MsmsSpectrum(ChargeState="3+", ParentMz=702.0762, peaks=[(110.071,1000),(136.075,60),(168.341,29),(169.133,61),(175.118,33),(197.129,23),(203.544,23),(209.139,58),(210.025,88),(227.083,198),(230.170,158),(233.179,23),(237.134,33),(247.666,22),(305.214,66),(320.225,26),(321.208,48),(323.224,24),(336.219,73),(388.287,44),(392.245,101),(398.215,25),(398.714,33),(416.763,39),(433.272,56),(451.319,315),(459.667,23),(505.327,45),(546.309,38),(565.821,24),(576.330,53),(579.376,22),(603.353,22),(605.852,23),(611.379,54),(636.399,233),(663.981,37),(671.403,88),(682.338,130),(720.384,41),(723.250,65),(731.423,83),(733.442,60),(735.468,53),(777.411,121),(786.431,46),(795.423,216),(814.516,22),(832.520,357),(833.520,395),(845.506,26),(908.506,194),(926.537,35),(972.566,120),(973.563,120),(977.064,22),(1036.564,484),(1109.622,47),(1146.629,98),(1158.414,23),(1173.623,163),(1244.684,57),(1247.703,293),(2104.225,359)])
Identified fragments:
* 451.319 = y1 +K[TMTpro]
* 579.376 = y2 +Q
* 636.399 = y3 +G
* 735.468 = y4 +V
* 832.520 = y5 +P
* 416.763 = y5(2+)
* 682.338 = b3 +[TMTpro]-M[Oxidation]ET
* 795.423 = b4 +I
* 908.506 = b5 +L
* 1036.564 = b6 +Q
* 1173.623 = b7 +H
* 731.423 = b4-64
* 777.411 = b4-18
* 972.566 = b6-64
* 1109.622 = b7-64
* 169.133 = internal VP-28
* 197.129 = internal VP
* 209.139 = internal HV-28
* 237.134 = internal HV
* 110.071 = H immonium
* 305.214 = cleaved tag
* 973.563 = b6-64 isotope
Best hit: [TMTpro]-M[Oxidation]ETILQHVPVGQK[TMTpro]
Probability correct: 99%
Mods: a TMTpro tag on the N-terminus, oxidation on M1 and a TMTpro tag on K13 | Calculated mass: 2103.2007 Da | Error: +2.9 ppm | Explained intensity: 57% | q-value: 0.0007 | Observed mass: 2103.207 Da

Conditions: The protein sample was treated with trypsin for digestion. The instrument in this experiment was Orbitrap Exploris 480. These are deconvoluted peaks, so an ion of higher charge, the precursor included, can appear at its 1+ m/z.